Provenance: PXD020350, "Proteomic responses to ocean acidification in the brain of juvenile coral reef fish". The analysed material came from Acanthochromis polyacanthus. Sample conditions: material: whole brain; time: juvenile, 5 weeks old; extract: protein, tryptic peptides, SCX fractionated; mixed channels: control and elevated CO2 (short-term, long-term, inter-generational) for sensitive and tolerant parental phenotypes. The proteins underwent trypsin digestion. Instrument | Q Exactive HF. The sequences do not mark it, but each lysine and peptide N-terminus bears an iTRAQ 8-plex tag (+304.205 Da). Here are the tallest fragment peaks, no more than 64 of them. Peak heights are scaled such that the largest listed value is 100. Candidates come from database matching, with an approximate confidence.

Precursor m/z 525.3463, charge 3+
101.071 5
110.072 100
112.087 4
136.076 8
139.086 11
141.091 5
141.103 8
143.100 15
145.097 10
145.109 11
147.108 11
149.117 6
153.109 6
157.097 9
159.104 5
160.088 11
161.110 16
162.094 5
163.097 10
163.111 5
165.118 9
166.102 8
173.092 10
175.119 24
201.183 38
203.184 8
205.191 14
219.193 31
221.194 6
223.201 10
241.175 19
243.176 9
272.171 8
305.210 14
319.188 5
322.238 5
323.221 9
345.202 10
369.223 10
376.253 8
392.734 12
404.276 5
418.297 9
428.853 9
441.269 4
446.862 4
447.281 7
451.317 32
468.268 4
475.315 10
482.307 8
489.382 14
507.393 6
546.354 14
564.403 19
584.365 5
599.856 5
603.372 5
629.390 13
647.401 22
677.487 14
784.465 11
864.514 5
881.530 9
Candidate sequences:
* LGATHIILK 0.99
Mods: only the fixed ones | Chemical formula: C59[13C]14H128N18[15N]2O17 | Calculated monoisotopic mass: 1573.0177 Da | Error: -0.4 ppm | Backbone bonds with an ion: 8 of 8 | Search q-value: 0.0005 | Taxon: Acanthochromis polyacanthus | Measured neutral mass: 1573.017 Da | Order not fixed by the main ion series: none
Annotation: 110.072: imm H, 451.317: y1, 647.401: b4, 564.403: y2, 677.487: y3, 546.354: b3, 305.210: tag ion, 629.390: b4-H2O, 392.734: b5++, 784.465: b5, 475.315: b2, 418.297: b1